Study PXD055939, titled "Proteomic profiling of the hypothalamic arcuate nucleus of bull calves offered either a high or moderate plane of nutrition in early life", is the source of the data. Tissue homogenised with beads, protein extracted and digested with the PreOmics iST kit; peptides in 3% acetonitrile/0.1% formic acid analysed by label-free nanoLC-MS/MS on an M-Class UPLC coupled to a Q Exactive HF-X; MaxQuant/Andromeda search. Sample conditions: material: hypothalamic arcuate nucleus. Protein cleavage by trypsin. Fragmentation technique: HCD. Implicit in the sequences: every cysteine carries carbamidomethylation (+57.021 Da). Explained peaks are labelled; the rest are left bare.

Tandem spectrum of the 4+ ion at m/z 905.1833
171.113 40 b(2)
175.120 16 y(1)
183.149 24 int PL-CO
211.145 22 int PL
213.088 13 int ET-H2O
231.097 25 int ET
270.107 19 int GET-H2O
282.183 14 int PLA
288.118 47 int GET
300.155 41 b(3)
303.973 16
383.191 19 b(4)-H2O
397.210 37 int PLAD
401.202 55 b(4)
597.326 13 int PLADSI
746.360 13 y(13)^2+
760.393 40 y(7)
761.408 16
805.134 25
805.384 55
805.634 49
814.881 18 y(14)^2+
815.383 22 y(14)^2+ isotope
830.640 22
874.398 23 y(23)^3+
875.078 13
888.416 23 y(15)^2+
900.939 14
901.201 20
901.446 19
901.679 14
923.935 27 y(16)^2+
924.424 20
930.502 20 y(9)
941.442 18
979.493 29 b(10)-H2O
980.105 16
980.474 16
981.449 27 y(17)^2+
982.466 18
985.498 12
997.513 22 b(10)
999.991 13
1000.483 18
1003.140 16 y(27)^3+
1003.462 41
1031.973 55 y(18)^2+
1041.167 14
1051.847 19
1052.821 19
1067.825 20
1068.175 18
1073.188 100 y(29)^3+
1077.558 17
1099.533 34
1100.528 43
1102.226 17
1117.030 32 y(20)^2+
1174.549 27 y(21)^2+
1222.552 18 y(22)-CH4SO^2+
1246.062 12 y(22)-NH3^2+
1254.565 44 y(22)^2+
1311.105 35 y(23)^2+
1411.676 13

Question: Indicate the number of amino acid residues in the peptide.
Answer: 33 residues long.

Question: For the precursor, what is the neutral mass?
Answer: The neutral mass is 3616.704 Da, from (m/z − 1.00728) × 4.

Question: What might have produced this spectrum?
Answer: IGETPLADSILCDGLTDAFHNYHM(+15.99)GITAENVAR
Assignment confidence: 99%

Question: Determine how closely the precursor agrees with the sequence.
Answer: Referenced to the computed m/z of 905.1804, the error is +3.2 ppm.

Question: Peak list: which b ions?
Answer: b2, b3, b4 and b10.

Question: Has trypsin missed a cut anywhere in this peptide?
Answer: No missed sites.

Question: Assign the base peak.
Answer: The ion at m/z 1073.188 is y(29)^3+, corresponding to the last 29 residues (PLADSILCDGLTDAFHNYHMGITAENVAR), charge 3+.